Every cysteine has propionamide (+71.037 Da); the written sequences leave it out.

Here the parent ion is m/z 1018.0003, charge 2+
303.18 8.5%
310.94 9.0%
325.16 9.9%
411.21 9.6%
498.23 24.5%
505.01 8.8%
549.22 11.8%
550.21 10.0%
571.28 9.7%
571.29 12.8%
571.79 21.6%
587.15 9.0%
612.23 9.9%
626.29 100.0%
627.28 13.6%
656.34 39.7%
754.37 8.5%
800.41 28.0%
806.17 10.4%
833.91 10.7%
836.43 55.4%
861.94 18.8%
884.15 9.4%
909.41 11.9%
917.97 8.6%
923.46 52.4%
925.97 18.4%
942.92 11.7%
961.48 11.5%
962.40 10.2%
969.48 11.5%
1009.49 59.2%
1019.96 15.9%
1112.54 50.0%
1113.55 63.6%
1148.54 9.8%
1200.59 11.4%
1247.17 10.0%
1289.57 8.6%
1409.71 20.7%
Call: SPQGQQPLSPQSGSPQQQR
Chance of being right: 99%
Modifications: none | Theoretical neutral mass: 2033.9879 Da | Bonds covered: 9 of 18 | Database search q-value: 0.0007 | Protein: Synapsin-3 (SYN3, O14994) | Organism: Homo sapiens | Termini: one end was not made by the enzyme | Stretches of unproven order: S1-P2, G4-Q5, P7-L8, P10-S12, G13-S14, P15-Q17, Q18-R19
Fragment ions: y2 (303.18), y5 (656.34), y7 (800.41), y10 (1112.54), y13 (1409.71), y16(2+) (861.94), y17(2+) (925.97), b5 (498.23), b6 (626.29), b8 (836.43), b9 (923.46), p-NH3(2+) (1009.49), y10 M+1 (1113.55)

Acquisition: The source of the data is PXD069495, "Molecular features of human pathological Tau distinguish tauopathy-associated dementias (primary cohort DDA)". The sample is from Homo sapiens. The sample: material: cerebral cortex; clinical group: Alzheimer disease; extract: sarkosyl-insoluble fraction. enzyme=trypsin. Measurements were performed with timsTOF Pro as the instrument.